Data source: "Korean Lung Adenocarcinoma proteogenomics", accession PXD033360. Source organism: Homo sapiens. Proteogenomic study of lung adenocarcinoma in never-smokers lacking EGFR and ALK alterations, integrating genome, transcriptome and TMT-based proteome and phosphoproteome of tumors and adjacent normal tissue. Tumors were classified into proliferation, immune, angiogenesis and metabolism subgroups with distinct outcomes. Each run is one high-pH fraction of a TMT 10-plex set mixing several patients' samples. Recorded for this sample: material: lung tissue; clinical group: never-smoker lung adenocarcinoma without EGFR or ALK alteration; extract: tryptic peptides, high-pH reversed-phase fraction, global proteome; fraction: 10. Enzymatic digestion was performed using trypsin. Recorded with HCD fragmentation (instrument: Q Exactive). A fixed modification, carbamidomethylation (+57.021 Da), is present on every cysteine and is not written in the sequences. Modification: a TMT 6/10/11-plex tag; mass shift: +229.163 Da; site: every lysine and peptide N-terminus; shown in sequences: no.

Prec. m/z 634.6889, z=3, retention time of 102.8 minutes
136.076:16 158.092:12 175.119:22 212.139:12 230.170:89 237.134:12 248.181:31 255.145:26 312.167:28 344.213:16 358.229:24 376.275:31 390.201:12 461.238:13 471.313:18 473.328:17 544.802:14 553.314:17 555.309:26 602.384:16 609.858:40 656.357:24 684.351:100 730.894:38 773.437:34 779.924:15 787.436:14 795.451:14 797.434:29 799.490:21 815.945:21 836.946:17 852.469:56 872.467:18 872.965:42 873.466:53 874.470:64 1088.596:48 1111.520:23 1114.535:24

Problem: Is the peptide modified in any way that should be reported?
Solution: Modifications to report: none.

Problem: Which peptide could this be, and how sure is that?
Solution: GGPGGELPRGPQAGLGPR (high)

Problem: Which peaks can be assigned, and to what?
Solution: b6+ (684.351), intact tag (230.170), y9+ (852.469), y11-NH3+ (1088.596), y12++ (609.858), b14++ (730.894), b7+ (797.434), y3-NH3+ (312.167), y2-NH3+ (255.145), b5+ (555.309), a6+ (656.357), y1+ (175.119), b16++ (815.945), y11++ (553.314), b2+ (344.213), y16++ (779.924), b15++ (787.436), y8+ (795.451), y11-NH3++ (544.802), y1-NH3+ (158.092)